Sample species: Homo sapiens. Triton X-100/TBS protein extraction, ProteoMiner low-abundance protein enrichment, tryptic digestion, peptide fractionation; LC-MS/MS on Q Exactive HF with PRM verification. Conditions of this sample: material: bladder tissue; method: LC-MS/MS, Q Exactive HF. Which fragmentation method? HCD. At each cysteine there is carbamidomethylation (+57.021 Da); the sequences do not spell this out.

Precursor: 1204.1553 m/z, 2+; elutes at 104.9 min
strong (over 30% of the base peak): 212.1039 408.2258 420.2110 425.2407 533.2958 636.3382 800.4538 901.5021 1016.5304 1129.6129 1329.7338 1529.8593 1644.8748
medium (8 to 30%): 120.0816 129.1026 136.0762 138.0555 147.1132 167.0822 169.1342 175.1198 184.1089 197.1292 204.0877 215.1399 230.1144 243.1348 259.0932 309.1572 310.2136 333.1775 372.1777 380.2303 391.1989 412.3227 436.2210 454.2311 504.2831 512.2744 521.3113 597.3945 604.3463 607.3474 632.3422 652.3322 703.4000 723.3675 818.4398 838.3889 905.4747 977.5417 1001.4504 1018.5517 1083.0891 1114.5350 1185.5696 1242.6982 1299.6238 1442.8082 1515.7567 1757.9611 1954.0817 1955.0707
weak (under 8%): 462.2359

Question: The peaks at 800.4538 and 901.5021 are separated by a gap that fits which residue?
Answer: Difference 101.0483, in line with threonine (T) (residue mass 101.0477).

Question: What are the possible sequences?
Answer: Q(deam)LPNPVLDSISIIDTPGILSGEK
Certainty: confident

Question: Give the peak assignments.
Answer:
ion	m/z
y1-H2O	129.1026
y1	147.1132
internal-PV-CO	169.1342
internal-PN-CO	184.1089
internal-PV	197.1292
internal-PN	212.1039
a2	215.1399
b2	243.1348
internal-PNP	309.1572
internal-PVL	310.2136
y3	333.1775
internal-PNPV	408.2258
y4	420.2110
internal-PVLD	425.2407
b4-H2O	436.2210
b4	454.2311
internal-PVLDS	512.2744
internal-PNPVL	521.3113
y5	533.2958
b6-H2O	632.3422
internal-PNPVLD	636.3382
y7	703.4000
y8	800.4538
y9	901.5021
y19++	977.5417
y10	1016.5304
y21++	1083.0891
y11	1129.6129
y12	1242.6982
y13	1329.7338
y14	1442.8082
y15	1529.8593
y16	1644.8748
y17	1757.9611
y19	1954.0817
y19 M+1	1955.0707

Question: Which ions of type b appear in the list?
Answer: b2 and b4.

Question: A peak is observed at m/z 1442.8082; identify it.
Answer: The peak at m/z 1442.8082 is y14: the last 14 residues (ISIIDTPGILSGEK), charge 1+.

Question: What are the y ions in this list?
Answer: y1, y3, y4, y5, y7, y8, y9, y10, y11, y12, y13, y14, y15, y16, y17, y19 and y21.

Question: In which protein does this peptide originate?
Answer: EH domain-containing protein 1 (EHD1, Q9H4M9), residues 140 to 162.